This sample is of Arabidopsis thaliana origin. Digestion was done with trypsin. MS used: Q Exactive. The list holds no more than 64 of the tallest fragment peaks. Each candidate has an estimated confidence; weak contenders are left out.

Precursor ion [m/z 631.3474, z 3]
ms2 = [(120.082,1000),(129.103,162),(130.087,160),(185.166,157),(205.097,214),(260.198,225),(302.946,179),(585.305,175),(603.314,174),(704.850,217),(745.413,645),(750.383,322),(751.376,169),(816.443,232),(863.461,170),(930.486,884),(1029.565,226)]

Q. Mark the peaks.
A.
ion	m/z
y2	260.20
y6	745.41
y7	816.44
y8	930.49
y9	1029.57
b2	205.10
b6	603.31
b7	750.38
b8	863.46
y1-H2O	129.10
y1-NH3	130.09
b6-H2O	585.31
Imm-F	120.08

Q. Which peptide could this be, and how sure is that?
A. {"FGVTPTFLVNADQLEIK": 0.99}

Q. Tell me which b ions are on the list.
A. b2, b6, b7 and b8.

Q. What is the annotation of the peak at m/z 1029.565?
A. At m/z 1029.565 the ion is y9, which denotes the last 9 residues (VNADQLEIK), charge 1+.